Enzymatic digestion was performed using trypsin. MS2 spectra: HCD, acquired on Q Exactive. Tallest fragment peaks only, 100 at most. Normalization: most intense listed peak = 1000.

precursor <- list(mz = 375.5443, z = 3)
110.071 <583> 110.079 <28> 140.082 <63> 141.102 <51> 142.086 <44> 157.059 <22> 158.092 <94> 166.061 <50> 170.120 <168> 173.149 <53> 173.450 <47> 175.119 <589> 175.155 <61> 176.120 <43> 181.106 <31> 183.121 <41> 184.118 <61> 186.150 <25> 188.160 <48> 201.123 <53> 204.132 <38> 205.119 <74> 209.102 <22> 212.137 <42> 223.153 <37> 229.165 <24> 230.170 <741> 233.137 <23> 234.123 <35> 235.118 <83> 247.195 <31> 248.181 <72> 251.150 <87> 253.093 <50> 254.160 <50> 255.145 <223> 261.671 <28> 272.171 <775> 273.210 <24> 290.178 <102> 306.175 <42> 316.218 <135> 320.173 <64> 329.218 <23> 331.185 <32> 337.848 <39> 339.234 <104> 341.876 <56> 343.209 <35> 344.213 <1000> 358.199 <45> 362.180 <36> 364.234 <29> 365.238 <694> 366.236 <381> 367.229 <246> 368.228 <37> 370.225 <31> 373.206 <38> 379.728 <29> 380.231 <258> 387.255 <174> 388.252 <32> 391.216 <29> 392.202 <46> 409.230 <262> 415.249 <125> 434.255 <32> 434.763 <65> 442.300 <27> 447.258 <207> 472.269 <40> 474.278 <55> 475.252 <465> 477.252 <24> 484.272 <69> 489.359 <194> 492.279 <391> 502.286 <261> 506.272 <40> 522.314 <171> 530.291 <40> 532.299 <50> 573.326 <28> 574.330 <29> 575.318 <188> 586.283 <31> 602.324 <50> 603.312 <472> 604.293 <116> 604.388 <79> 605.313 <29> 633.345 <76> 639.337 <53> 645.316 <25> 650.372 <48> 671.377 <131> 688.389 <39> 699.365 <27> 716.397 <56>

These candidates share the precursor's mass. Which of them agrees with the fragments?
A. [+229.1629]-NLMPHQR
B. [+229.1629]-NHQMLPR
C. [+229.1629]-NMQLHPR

Answer: C ([+229.1629]-NMQLHPR). The b and y ion matches total 3 for A, 4 for B and 10 for C.

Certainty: very high
Ions assigned: y1 175.119 | y2 272.171 | y3 409.230 | y3++ 205.119 | y4 522.314 | y5 650.372 | b1 344.213 | b2 475.252 | b3 603.312 | b4 716.397 | y1-NH3 158.092 | y2-H2O 254.160 | y2-NH3 255.145 | y3-NH3 392.202 | y5-NH3 633.345 | b3-NH3 586.283 | b4-NH3 699.365 | a1 316.218 | a2 447.258 | a3 575.318 | int. LH-CO 223.153 | int. HP 235.118 | int. LH 251.150 | Imm-H 110.071 | cleaved tag 230.170 | y1 isotope 176.120